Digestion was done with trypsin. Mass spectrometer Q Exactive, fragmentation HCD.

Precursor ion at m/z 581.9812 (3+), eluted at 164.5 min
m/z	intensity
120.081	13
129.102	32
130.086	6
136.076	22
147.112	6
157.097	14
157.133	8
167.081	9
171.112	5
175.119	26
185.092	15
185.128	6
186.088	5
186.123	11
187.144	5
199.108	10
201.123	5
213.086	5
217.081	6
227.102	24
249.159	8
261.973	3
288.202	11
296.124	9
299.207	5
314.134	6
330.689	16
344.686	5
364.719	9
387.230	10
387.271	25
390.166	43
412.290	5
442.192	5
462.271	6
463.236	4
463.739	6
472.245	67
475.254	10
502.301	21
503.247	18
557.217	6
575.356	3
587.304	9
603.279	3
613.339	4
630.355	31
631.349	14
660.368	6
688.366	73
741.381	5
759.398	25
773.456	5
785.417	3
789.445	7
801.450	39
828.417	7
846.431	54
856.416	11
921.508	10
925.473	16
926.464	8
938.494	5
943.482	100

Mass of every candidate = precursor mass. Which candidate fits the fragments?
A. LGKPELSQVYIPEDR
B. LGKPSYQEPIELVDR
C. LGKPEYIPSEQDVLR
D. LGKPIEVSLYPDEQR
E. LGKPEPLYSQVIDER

Candidate C: LGKPEYIPSEQDVLR.

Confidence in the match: 0.99
Peak assignments: 175.119 [y1 +R], 288.202 [y2 +L], 387.271 [y3 +V], 502.301 [y4 +D], 630.355 [y5 +Q], 759.398 [y6 +E], 846.431 [y7 +S], 943.482 [y8 +P], 472.245 [y8^2], 171.112 [b2 +LG], 299.207 [b3 +K], 688.366 [b6 +PEY], 344.686 [b6^2], 801.450 [b7 +I], 785.417 [b14^2], 741.381 [y6-18], 828.417 [y7-18], 925.473 [y8-18], 926.464 [y8-17], 463.236 [y8-18^2], 660.368 [a6], 773.456 [a7], 157.097 [internal PS-28], 167.081 [internal PS-18], 185.092 [internal PS], 186.123 [internal GK], 199.108 [internal PE-28], 217.081 [internal SE], 227.102 [internal PE], 296.124 [internal PSE-18], 314.134 [internal PSE], 390.166 [internal PEY], 442.192 [internal PSEQ], 503.247 [internal PEYI], 557.217 [internal PSEQD], 136.076 [immonium Y]